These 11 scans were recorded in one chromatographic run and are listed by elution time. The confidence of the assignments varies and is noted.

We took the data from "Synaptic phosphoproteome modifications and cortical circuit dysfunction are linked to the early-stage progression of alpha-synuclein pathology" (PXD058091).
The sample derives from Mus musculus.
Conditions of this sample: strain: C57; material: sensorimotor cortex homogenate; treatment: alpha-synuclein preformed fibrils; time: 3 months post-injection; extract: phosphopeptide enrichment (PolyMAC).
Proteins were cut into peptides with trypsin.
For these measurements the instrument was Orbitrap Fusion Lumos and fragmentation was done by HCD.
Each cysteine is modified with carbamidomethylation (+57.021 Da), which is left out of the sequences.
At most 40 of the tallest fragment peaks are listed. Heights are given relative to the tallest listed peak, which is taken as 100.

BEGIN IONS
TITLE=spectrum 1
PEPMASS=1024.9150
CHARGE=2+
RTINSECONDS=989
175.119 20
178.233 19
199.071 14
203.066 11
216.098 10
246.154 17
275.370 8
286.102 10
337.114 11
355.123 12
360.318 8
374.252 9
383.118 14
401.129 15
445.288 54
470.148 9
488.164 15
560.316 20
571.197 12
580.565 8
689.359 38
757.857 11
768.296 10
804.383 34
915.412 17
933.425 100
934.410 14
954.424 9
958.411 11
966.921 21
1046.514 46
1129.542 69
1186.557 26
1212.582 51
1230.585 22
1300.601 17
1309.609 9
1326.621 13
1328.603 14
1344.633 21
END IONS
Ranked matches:
- ESSDSTNTT[Phospho]IEDEDAKAR | fair, 80%
- ESSDSTNT[Phospho]TIEDEDAKAR | speculative, 15%
The peaks do not settle the modification site.
Peak identities (best match):
* 175.12 = y1
* 246.15 = y2
* 374.25 = y3
* 445.29 = y4
* 560.32 = y5
* 689.36 = y6
* 804.38 = y7
* 933.43 = y8
* 1046.51 = y9
* 915.41 = y8-H2O
* 1129.54 = y10-H3PO4
* 1344.63 = y12-H3PO4
* 199.07 = b2-H2O
* 286.10 = b3-H2O
* 401.13 = b4-H2O
* 488.16 = b5-H2O
* 203.07 = int(SD)
* 216.10 = int(TN)

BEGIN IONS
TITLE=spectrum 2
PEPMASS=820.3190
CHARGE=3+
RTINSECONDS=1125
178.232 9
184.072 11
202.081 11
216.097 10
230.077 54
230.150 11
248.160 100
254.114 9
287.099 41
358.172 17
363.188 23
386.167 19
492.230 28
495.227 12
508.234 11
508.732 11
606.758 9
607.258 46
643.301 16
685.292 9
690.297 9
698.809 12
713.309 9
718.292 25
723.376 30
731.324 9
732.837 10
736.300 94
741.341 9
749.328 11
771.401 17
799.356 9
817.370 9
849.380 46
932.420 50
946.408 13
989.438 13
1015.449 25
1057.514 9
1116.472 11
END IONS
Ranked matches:
- NDGVKESSES[Phospho]TNTT[Phospho]IEDEDTK | speculative, 30%
- NDGVKESSES[Phospho]TNT[Phospho]TIEDEDTK | speculative, 25%
- NDGVKESSEST[Phospho]NTT[Phospho]IEDEDTK | speculative, 15%
- NDGVKESSES[Phospho]T[Phospho]NTTIEDEDTK | speculative, 15%
The peaks do not settle the modification site.
Peak identities (best match):
* 248.16 = y2
* 363.19 = y3
* 492.23 = y4
* 607.26 = y5
* 736.30 = y6
* 849.38 = y7
* 230.08 = b2
* 287.10 = b3
* 386.17 = b4
* 643.30 = b6
* 817.37 = b8
* 946.41 = b9
* 230.15 = y2-H2O
* 718.29 = y6-H2O
* 932.42 = y8-H3PO4
* 713.31 = b7-NH3
* 799.36 = b8-H2O
* 1116.47 = b11-H3PO4
* 202.08 = a2
* 358.17 = a4
* 216.10 = int(TN)

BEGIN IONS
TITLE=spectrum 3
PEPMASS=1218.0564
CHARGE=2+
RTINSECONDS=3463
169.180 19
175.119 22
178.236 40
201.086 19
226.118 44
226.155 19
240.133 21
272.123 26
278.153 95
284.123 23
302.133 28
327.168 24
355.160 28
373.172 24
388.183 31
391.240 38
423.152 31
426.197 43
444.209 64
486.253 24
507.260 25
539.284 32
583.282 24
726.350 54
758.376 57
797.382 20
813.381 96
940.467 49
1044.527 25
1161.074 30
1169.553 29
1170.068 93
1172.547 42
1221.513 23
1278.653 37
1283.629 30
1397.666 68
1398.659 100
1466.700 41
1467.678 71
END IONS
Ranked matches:
- AATEALGEKS[Phospho]PEGTTVSGYDIMK | good, 90%
Modified residues: phosphorylation on S10
Molecular formula: C100H164N25O41PS
Precursor error: +0.3 ppm
Peak identities:
* 278.15 = y2
* 391.24 = y3
* 726.35 = y6
* 813.38 = y7
* 1397.67 = y13
* 373.17 = b4
* 444.21 = b5
* 226.12 = b3-H2O
* 355.16 = b4-H2O
* 426.20 = b5-H2O
* 539.28 = b6-H2O
* 940.47 = b10-H3PO4
* 201.09 = int(EA)
* 284.12 = int(PEG)
* 302.13 = int(ATE)
* 423.15 = int(SGYD)
* 1398.66 = y13 isotope

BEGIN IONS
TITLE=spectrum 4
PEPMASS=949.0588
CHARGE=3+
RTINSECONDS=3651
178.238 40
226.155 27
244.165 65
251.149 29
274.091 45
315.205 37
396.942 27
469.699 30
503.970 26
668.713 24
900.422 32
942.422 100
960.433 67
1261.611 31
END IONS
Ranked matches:
- NPYLLS[Phospho]EEEDGDGDASIENSDAEAPK | speculative, 20%
- NPYLLSEEEDGDGDAS[Phospho]IENSDAEAPK | speculative, 15%
- NPY[Phospho]LLSEEEDGDGDASIENSDAEAPK | speculative, 15%
- NPYLLSEEEDGDGDASIENS[Phospho]DAEAPK | speculative, 10%
The peaks do not settle the modification site.
Peak identities (best match):
* 244.17 = y2
* 315.21 = y3
* 960.43 = y9
* 226.16 = y2-H2O
* 942.42 = y9-H2O

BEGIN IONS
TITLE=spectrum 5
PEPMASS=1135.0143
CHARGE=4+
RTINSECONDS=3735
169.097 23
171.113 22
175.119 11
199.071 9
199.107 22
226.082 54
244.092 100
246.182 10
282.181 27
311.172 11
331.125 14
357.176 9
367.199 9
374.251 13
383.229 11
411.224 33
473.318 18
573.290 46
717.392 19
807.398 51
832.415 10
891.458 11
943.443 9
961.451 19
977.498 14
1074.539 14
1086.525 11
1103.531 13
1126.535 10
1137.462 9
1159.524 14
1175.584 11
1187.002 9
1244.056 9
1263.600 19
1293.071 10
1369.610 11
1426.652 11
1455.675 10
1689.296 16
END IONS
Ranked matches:
- ENIPT[Phospho]PALEPQTTVIHNPDGNKESTES[Phospho]SNTTIEDEDVKAR | speculative, 15%
- ENIPT[Phospho]PALEPQTTVIHNPDGNKESTESS[Phospho]NTTIEDEDVKAR | speculative, 15%
- ENIPT[Phospho]PALEPQTTVIHNPDGNKES[Phospho]TESSNTTIEDEDVKAR | speculative, 10%
- ENIPT[Phospho]PALEPQTTVIHNPDGNKEST[Phospho]ESSNTTIEDEDVKAR | speculative, 5%
The peaks do not settle the modification site.
Peak identities (best match):
* 175.12 = y1
* 374.25 = y3
* 473.32 = y4
* 717.39 = y6
* 832.42 = y7
* 961.45 = y8
* 1074.54 = y9
* 1175.58 = y10
* 244.09 = b2
* 357.18 = b3
* 943.44 = y8-H2O
* 1187.00 = y21-NH3^2+
* 226.08 = b2-H2O
* 169.10 = int(PA)
* 282.18 = int(PAL)
* 411.22 = int(PALE)

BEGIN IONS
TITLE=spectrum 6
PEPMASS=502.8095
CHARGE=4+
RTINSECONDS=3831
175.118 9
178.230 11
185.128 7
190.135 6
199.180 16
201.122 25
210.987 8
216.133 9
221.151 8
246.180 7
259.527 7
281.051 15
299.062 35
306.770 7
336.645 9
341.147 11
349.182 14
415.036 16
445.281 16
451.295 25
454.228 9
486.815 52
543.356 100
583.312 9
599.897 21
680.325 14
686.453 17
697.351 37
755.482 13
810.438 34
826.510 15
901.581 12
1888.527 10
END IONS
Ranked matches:
- DLKPENLLLASKLKGAAVK | firm, 99%
Modified residues: none
Molecular formula: C91H162N24O26
Precursor error: -0.2 ppm
Peak identities:
* 246.18 = y2
* 445.28 = y5
* 686.45 = y7
* 901.58 = y9
* 451.30 = y9^2+
* 486.82 = y10^2+
* 543.36 = y11^2+
* 599.90 = y12^2+
* 826.51 = y16^2+
* 583.31 = b5
* 697.35 = b6
* 349.18 = b6^2+
* 810.44 = b7
* 680.33 = b6-NH3
* 201.12 = a2
* 185.13 = int(LA)
* 216.13 = int(SK)
* 341.15 = int(PEN)
* 454.23 = int(PENL)

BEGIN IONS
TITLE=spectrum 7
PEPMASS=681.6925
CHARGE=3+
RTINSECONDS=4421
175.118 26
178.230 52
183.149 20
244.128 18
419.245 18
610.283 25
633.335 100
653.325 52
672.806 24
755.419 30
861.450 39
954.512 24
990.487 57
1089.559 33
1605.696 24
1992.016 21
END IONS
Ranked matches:
- RLQQTQAQVEEVVDIMR | good, 90%
Modified residues: none
Molecular formula: C85H147N27O29S
Precursor error: -1.1 ppm
Peak identities:
* 175.12 = y1
* 419.25 = y3
* 633.34 = y5
* 861.45 = y7
* 990.49 = y8
* 1089.56 = y9
* 755.42 = b6
* 954.51 = b8

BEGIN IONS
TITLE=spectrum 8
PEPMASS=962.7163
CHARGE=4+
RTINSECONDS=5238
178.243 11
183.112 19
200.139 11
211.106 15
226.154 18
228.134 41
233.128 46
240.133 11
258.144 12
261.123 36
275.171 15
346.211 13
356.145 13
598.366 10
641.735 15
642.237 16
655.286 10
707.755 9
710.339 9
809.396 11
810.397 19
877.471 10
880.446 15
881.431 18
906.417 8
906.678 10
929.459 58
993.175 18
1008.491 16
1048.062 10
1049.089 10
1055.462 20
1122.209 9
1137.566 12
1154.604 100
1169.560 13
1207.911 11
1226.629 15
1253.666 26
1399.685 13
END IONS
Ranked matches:
- INPYMSS[Phospho]PCHIEMILTEKEQIVPKPEEEVAQK | tentative, 45%
- INPYMS[Phospho]SPCHIEMILTEKEQIVPKPEEEVAQK | speculative, 10%
The peaks do not settle the modification site.
Peak identities (best match):
* 275.17 = y2
* 346.21 = y3
* 929.46 = y8
* 1154.60 = y10
* 1253.67 = y11
* 1048.06 = y18^2+
* 228.13 = b2
* 258.14 = y2-NH3
* 1137.57 = y10-NH3
* 211.11 = b2-NH3
* 200.14 = a2
* 226.15 = int(PK)
* 233.13 = int(PY-CO)
* 261.12 = int(PY)
* 356.15 = int(PEE)
* 710.34 = int(PKPEEE)

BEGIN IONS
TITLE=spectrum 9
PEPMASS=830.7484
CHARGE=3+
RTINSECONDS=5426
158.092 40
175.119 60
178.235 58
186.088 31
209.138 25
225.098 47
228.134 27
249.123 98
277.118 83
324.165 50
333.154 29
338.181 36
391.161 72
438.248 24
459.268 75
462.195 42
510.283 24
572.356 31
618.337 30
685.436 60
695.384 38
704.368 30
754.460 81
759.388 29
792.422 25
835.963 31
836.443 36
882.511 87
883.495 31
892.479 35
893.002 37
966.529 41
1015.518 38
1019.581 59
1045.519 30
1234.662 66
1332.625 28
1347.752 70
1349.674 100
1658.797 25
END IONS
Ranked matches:
- FENAFLSHVISQHQS[Phospho]LLGNIR | firm, 99%
Modified residues: phosphorylation on S15
Molecular formula: C108H169N32O34P
Precursor error: +0.7 ppm
Peak identities:
* 175.12 = y1
* 459.27 = y4
* 572.36 = y5
* 685.44 = y6
* 1332.63 = y11
* 277.12 = b2
* 391.16 = b3
* 462.20 = b4
* 1045.52 = b9
* 158.09 = y1-NH3
* 754.46 = y7-H3PO4
* 882.51 = y8-H3PO4
* 1019.58 = y9-H3PO4
* 1234.66 = y11-H3PO4
* 1347.75 = y12-H3PO4
* 835.96 = y15-H3PO4^2+
* 249.12 = a2
* 186.09 = int(NA)
* 225.10 = int(SH)
* 228.13 = int(NI)
* 324.17 = int(SHV)
* 333.15 = int(NAF)
* 338.18 = int(LSH)

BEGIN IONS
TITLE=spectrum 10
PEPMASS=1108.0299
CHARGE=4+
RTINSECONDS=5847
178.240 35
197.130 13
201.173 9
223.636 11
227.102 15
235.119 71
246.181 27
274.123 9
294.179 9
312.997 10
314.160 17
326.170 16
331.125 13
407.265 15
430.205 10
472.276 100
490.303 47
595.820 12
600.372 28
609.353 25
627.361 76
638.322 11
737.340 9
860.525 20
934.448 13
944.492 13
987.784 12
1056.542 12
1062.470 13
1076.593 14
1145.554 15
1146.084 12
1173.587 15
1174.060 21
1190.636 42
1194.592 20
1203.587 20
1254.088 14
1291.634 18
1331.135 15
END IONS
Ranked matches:
- HPPVLT[Phospho]PPDQEVIRNIDQSEFEGFS[Phospho]FVNSEFLKPEVK | speculative, 30%
- HPPVLT[Phospho]PPDQEVIRNIDQS[Phospho]EFEGFSFVNSEFLKPEVK | speculative, 30%
The peaks do not settle the modification site.
Peak identities (best match):
* 246.18 = y2
* 472.28 = y4
* 600.37 = y5
* 860.53 = y7
* 1076.59 = y9
* 1190.64 = y10
* 595.82 = y10^2+
* 235.12 = b2
* 314.16 = b3-H2O
* 627.36 = b6-H3PO4
* 1331.14 = b23-H2O^2+
* 197.13 = int(PV)
* 227.10 = int(PE)
* 294.18 = int(PPV)
* 326.17 = int(PEV)
* 331.13 = int(DQS)
* 407.27 = int(PPVL)

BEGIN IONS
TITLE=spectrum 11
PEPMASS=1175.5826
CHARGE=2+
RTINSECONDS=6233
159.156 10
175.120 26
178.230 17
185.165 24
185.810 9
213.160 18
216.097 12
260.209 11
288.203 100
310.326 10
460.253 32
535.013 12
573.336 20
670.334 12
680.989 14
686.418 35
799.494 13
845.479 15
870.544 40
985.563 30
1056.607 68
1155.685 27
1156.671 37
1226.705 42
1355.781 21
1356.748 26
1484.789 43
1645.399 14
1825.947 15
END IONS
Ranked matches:
- VLNTGS[Phospho]DVEEAVADALLLGDIR | fair, 65%
- VLNT[Phospho]GSDVEEAVADALLLGDIR | speculative, 35%
The peaks do not settle the modification site.
Peak identities (best match):
* 175.12 = y1
* 288.20 = y2
* 460.25 = y4
* 573.34 = y5
* 686.42 = y6
* 799.49 = y7
* 870.54 = y8
* 985.56 = y9
* 1056.61 = y10
* 1155.69 = y11
* 1226.71 = y12
* 1484.79 = y14
* 213.16 = b2
* 185.17 = a2
* 216.10 = int(NT)